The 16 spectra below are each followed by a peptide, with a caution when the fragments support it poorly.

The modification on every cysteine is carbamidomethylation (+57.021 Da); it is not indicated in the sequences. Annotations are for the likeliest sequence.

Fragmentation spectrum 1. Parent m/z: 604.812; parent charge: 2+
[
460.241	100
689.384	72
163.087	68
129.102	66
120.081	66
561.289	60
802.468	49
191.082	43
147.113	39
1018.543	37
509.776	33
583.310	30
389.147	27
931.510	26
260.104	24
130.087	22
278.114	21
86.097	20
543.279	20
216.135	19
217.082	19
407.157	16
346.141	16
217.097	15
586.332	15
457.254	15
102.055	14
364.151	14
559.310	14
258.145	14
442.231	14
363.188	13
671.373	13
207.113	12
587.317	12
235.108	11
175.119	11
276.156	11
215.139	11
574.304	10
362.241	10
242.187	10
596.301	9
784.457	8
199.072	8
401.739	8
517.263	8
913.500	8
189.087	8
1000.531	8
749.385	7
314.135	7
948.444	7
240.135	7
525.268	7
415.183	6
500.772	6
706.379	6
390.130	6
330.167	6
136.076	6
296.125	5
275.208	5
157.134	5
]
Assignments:
86.097  imm(L/I)
102.055  imm(E)
120.081  imm(F)
129.102  y1-H2O
130.087  y1-NH3
147.113  y1
189.087  int(SE-CO)
199.072  int(SE-H2O)
217.082  int(SE)
242.187  int(IK)
258.145  y2-H2O
276.156  y2
296.125  int(PSE-H2O)
314.135  int(PSE)
330.167  int(SEI)
363.188  y3
401.739  y7++
415.183  int(TPSE)
442.231  y4-H2O
457.254  y8-H2O++
460.241  y4
500.772  y9-H2O++
509.776  y9++
543.279  y5-H2O
561.289  y5
671.373  y6-H2O
689.384  y6
784.457  y7-H2O
802.468  y7
913.500  y8-H2O
931.510  y8
1000.531  y9-H2O
1018.543  y9
Possible sequences:
1. (+42.01)-FSEIKTPSEK via the M+1 peak, probability 90%
Matched intensity: 63%

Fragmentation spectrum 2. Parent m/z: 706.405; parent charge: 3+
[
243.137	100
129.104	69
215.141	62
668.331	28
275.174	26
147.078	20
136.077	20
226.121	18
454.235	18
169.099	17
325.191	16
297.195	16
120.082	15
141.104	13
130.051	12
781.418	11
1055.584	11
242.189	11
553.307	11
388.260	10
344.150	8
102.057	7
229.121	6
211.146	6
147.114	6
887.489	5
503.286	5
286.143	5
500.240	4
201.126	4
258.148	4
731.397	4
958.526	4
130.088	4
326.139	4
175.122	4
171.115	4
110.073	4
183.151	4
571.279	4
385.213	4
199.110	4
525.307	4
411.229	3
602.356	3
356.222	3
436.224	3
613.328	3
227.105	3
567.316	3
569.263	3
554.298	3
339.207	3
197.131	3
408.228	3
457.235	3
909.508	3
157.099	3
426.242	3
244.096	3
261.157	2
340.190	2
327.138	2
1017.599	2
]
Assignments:
102.057  a1
129.104  y1-H2O
130.051  b1
130.088  y1-NH3
136.077  imm(Y)
147.114  y1
215.141  a2
243.137  b2
261.157  y2
356.222  b3
602.356  y5
613.328  y10-NH3++
731.397  y6
781.418  y12++
887.489  y7
Possible sequences:
1. (+42.01)-SLISLYRNQLREDLINK, probability 99%
Matched intensity: 47%

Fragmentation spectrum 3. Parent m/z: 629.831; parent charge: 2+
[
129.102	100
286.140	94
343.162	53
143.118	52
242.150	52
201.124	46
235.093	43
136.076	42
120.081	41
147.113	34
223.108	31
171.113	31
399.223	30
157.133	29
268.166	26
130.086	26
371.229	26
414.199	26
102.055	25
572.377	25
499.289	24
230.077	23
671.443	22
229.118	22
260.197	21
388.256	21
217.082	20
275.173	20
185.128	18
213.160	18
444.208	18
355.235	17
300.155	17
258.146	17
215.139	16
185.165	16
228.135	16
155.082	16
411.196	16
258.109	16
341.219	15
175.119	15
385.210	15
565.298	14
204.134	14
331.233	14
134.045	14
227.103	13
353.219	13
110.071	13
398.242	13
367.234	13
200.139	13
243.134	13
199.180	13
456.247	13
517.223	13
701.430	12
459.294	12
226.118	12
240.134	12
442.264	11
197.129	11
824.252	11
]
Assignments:
102.055  imm(E)
129.102  y1-H2O
130.086  y1-NH3
143.118  a1
147.113  y1
171.113  b1
258.146  a2
286.140  b2
300.155  int(GIE)
343.162  b3
399.223  int(GIEV)
456.247  b4
Possible sequences:
1. (+42.01)-KN(+0.98)GIEVN(+0.98)AKNK, probability 45%
2. (+42.01)-KN(+0.98)GIEVNAKN(+0.98)K, probability 30%
3. K(+42.01)N(+0.98)GIEVN(+0.98)AKNK, probability 15%
Localization is not certain.

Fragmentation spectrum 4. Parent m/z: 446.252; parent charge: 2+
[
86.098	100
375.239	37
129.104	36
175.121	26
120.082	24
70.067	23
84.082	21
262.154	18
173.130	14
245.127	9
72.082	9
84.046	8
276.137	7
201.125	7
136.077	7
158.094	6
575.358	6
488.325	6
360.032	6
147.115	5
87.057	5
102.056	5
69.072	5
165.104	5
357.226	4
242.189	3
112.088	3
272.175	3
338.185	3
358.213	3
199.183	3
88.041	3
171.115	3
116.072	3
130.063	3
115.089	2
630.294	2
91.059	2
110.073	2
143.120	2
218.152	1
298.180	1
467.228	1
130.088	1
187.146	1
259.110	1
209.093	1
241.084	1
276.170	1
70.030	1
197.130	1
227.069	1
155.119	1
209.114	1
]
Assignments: nothing assigned
Possible sequences: no peptide assigned

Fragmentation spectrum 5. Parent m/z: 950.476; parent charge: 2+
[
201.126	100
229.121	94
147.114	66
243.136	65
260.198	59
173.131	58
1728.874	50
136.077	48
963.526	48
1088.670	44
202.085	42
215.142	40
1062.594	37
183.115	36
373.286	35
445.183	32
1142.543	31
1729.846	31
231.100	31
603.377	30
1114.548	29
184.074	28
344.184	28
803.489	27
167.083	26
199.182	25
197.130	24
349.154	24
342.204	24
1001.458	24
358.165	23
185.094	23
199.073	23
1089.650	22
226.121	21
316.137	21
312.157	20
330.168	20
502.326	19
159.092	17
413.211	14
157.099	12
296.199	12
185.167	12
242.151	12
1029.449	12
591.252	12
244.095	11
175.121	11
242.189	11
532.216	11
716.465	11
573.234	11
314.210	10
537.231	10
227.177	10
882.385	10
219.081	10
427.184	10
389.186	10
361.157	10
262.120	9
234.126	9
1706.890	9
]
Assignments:
147.114  y1
242.189  y2-H2O
260.198  y2
373.286  y3
502.326  y4
603.377  y5
716.465  y6
803.489  y7
963.526  y8
1062.594  y9
Possible sequences:
1. LPSMES(+79.97)IVCSLTEILK, probability 45%
2. LPS(+79.97)MESIVCSLTEILK, probability 45%
3. LSPMES(+79.97)IVCSLTEILK, probability 10%

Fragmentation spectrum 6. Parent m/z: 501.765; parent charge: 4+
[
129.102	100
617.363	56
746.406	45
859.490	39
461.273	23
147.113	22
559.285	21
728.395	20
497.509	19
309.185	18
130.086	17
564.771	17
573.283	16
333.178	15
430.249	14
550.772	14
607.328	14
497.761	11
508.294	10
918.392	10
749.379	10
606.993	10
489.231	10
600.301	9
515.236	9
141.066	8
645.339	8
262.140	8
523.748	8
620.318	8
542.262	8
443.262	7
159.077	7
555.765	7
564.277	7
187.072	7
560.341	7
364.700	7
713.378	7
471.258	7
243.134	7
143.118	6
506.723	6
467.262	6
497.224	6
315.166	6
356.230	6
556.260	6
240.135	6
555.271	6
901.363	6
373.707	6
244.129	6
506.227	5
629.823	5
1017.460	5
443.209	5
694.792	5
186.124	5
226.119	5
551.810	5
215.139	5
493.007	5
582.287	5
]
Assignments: nothing assigned
Possible sequences: unassigned

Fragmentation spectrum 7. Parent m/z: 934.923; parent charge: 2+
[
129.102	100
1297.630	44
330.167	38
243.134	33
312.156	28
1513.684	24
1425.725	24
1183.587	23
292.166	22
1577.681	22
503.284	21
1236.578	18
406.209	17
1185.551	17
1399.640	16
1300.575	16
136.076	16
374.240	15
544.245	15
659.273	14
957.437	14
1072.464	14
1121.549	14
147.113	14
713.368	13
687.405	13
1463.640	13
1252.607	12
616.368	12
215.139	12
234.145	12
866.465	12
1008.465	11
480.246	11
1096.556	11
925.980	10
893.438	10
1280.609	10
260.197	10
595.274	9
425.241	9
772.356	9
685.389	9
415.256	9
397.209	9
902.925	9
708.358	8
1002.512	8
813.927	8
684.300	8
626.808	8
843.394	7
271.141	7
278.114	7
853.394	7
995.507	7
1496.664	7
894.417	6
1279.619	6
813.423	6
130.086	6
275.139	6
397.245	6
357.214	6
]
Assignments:
129.102  y1-H2O
130.086  y1-NH3
136.076  imm(Y)
147.113  y1
234.145  y2
275.139  b2-NH3
292.166  b2
397.209  y3
406.209  b3
480.246  y4-CH4SO
544.245  y4
595.274  y5-CH4SO
659.273  y5
684.300  b5
708.358  y6-CH4SO
772.356  y6
843.394  y7
853.394  y14++
893.438  y8-CH4SO
902.925  precursor-CH4SO++
957.437  y8
1008.465  y9-CH4SO
1072.464  y9
1121.549  y10-CH4SO
1185.551  y10
1236.578  y11-CH4SO
1300.575  y11
1399.640  y12-CH4SO
1463.640  y12
1513.684  y13-CH4SO
1577.681  y13
Possible sequences:
1. YKNYDLDNALDM(+15.99)YSK, probability 99%
Matched intensity: 52%

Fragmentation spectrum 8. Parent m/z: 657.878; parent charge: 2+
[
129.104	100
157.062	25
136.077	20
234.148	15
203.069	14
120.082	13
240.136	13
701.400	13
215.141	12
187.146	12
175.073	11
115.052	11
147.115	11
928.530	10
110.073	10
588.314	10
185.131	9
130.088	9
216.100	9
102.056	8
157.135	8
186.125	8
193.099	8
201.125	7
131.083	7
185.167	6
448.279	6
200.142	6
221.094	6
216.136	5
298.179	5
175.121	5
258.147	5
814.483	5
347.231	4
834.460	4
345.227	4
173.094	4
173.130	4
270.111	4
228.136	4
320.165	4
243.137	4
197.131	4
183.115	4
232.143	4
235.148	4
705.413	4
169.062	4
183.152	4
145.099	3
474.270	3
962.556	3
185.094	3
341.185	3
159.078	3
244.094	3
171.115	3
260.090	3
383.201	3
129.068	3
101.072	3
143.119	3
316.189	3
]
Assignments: nothing assigned
Possible sequences: no peptide assigned

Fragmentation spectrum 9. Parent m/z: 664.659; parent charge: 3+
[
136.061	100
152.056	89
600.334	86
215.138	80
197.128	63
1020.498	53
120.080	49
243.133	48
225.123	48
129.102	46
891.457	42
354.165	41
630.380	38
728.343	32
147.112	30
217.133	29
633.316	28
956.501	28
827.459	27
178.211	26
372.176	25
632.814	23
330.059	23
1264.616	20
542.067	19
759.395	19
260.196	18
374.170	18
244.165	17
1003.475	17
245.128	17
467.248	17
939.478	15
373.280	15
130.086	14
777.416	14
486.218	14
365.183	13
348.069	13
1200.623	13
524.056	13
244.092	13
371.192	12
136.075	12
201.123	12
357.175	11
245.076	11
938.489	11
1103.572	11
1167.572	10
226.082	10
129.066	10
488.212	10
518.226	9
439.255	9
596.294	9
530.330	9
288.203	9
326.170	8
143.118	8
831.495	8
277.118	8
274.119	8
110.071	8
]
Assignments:
120.080  imm(F)
129.066  int(GA)
129.102  y1-H2O
130.086  y1-NH3
147.112  y1
215.138  a2
217.133  int(PF-CO)
225.123  b2-H2O
226.082  int(EN-H2O)
243.133  b2
244.092  int(EN)
245.128  int(PF)
260.196  y2
277.118  int(FE)
354.165  b3-H2O
357.175  int(LEN)
371.192  int(GAQ(+0.98)L)
372.176  b3
373.280  y3
374.170  int(PFE)
467.248  b4-H2O
486.218  int(ELEN)
488.212  int(ENPF)
596.294  b5-H2O
630.380  y6
632.814  y11++
633.316  y11++ isotope
728.343  b6
777.416  y7
827.459  y8-CH4SO
891.457  y8
956.501  y9-CH4SO
1003.475  y9-NH3
1020.498  y9
1103.572  y10-CH4SO
1167.572  y10
1200.623  y11-CH4SO
1264.616  y11
Possible sequences:
1. EIELENPFENM(+15.99)GAQ(+0.98)LLK, probability 99%
Matched intensity: 61%

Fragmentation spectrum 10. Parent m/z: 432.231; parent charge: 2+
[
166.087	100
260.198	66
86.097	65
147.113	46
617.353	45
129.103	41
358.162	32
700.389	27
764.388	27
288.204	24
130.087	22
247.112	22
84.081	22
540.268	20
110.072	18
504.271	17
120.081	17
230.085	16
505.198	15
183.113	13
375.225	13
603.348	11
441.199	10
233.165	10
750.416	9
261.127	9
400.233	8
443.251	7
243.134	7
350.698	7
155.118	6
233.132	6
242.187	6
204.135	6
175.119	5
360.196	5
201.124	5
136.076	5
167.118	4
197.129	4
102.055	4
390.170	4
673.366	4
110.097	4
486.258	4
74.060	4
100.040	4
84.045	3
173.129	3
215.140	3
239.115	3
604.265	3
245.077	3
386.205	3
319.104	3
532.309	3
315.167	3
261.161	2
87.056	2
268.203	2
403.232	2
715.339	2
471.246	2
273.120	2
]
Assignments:
84.045  imm(E-H2O)
84.081  imm(K-NH3)
86.097  imm(L/I)
102.055  imm(E)
129.103  y1-H2O
130.087  y1-NH3
147.113  y1
183.113  b2-CH4SO
242.187  y2-H2O
247.112  b2
260.198  y2
358.162  int(LED)
360.196  b3
375.225  y3
390.170  int(M(+15.99)LE)
400.233  precursor-CH4SO++
471.246  int(LEDI)
486.258  y4-H2O
504.271  y4
505.198  int(M(+15.99)LED)
540.268  b5-CH4SO
604.265  b5
617.353  y5
700.389  y6-CH4SO
764.388  y6
Possible sequences:
1. VM(+15.99)LEDIK, probability 99%
Matched intensity: 61%

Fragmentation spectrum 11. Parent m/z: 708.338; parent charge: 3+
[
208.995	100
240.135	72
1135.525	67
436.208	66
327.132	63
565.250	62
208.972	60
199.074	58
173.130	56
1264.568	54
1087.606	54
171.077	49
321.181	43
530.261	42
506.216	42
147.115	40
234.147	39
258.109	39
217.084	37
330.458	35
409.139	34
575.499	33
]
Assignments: nothing assigned
Possible sequences: no confident match

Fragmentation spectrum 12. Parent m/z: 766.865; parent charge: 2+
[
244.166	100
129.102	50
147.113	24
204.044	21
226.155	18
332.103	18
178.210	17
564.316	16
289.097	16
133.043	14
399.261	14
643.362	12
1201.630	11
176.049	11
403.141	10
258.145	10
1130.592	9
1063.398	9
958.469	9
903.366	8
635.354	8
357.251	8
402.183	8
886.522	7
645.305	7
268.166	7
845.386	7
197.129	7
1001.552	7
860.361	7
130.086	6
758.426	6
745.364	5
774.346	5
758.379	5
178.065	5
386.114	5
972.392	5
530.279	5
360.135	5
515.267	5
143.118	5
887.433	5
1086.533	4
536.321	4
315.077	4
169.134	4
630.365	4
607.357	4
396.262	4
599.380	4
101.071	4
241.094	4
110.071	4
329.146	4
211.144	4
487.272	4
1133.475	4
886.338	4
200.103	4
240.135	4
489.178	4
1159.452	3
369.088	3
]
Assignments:
129.102  y1-H2O
130.086  y1-NH3
133.043  imm(C(cam))
147.113  y1
226.155  y2-H2O
244.166  y2
289.097  int(GAC)
357.251  y3
402.183  int(GACL)
630.365  y5
758.426  y7
886.338  b8-NH3
886.522  y8
903.366  b8
1001.552  y9
1063.398  b9
1130.592  y10
1159.452  b10-NH3
1201.630  y11
Possible sequences:
1. (+42.01)-CQ(+0.98)AEDKGACLLPK, probability 90%
Matched intensity: 51%

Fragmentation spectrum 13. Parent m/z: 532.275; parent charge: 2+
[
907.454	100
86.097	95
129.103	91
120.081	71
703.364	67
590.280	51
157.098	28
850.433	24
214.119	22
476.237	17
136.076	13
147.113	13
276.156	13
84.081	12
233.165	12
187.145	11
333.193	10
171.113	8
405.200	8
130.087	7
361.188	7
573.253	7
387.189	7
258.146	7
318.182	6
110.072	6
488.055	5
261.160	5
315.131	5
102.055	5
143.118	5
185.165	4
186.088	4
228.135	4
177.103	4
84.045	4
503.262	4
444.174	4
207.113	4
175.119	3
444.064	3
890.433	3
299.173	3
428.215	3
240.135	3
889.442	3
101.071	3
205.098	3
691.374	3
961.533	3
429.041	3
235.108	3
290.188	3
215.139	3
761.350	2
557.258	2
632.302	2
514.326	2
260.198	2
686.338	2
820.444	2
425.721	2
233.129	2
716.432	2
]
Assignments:
84.045  imm(E-H2O)
84.081  imm(K-NH3)
86.097  imm(L/I)
102.055  imm(E)
120.081  imm(F)
129.103  y1-H2O
130.087  y1-NH3
147.113  y1
177.103  int(GF-CO)
186.088  int(NA)
205.098  int(GF)
228.135  int(IN)
233.165  int(FI-CO)
258.146  y2-H2O
261.160  int(FI)
276.156  y2
299.173  int(INA)
315.131  int(NAE)
318.182  int(GFI)
387.189  y3-H2O
405.200  y3
425.721  y7++
428.215  int(INAE)
444.174  int(NAEE)
476.237  y4
573.253  y5-NH3
590.280  y5
686.338  y6-NH3
703.364  y6
850.433  y7
889.442  y8-H2O
890.433  y8-NH3
907.454  y8
Possible sequences:
1. (+42.01)-LGFINAEEK via the M+1 peak, probability 90%
Matched intensity: 79%

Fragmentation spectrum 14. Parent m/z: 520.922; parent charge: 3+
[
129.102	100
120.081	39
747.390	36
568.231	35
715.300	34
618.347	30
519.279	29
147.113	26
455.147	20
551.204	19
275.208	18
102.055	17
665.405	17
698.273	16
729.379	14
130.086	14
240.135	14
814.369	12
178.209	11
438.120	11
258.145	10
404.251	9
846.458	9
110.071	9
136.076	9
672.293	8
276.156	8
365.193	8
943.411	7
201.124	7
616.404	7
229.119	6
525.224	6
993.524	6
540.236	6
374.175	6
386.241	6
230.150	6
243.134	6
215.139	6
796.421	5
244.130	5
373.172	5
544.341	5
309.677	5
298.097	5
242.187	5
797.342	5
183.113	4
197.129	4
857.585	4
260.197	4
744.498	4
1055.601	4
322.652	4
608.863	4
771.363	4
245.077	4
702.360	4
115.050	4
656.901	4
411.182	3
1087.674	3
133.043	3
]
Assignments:
102.055  imm(E)
110.071  imm(H)
120.081  imm(F)
129.102  y1-H2O
130.086  y1-NH3
133.043  imm(C(cam))
147.113  y1
201.124  int(VE-CO)
229.119  int(VE)
230.150  int(EK-CO)
240.135  int(EK-H2O)
245.077  int(DE)
258.145  int(EK)
275.208  y2
298.097  int(CH)
309.677  y5++
365.193  y6-H2O++
373.172  int(DEK)
386.241  y3-H2O
404.251  y3
411.182  int(CHI)
519.279  y4
618.347  y5
702.360  y11++
729.379  y6-H2O
747.390  y6
846.458  y7
943.411  b7
993.524  y8
Possible sequences:
1. (+42.01)-N(+0.98)CHIFVEVDEKK, probability 90%
Matched intensity: 59%

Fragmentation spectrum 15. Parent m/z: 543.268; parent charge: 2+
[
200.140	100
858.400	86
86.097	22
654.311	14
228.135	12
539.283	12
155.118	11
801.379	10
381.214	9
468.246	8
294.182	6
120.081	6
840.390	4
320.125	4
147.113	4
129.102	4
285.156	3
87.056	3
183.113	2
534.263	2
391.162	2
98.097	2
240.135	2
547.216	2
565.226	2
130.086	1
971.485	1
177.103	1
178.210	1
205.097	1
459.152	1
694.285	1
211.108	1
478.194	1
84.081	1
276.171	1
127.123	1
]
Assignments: nothing assigned
Possible sequences: no confident match

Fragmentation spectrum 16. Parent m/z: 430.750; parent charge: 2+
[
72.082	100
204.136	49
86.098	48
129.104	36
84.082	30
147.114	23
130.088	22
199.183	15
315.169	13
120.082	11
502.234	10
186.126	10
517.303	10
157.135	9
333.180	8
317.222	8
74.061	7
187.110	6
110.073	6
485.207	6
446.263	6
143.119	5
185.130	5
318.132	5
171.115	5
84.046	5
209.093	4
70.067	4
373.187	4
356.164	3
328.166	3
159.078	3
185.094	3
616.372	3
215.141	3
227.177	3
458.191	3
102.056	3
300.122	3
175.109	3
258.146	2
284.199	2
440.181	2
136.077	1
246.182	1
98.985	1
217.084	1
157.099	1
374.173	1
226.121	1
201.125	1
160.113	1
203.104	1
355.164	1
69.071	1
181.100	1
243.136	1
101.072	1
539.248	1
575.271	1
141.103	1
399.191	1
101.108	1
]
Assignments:
72.082  imm(V)
74.061  imm(T)
84.046  imm(E-H2O)
84.082  imm(K-NH3)
86.098  imm(L/I)
101.108  imm(K)
102.056  imm(E)
129.104  y1-H2O
130.088  y1-NH3
143.119  int(VA-CO)
147.114  y1
157.135  int(AL-CO)
171.115  int(VA)
185.130  int(AL)
186.126  y2-H2O
187.110  y2-NH3
204.136  y2
215.141  a2
243.136  b2
284.199  int(VAL)
315.169  y3-H2O
333.180  y3
446.263  y4
517.303  y5
616.372  y6
Possible sequences:
1. (+42.01)-TVVALEGK via the M+2 peak, probability 99%
Matched intensity: 77%

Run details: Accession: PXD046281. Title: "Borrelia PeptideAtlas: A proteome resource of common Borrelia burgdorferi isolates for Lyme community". Taxonomy: Borreliella burgdorferi. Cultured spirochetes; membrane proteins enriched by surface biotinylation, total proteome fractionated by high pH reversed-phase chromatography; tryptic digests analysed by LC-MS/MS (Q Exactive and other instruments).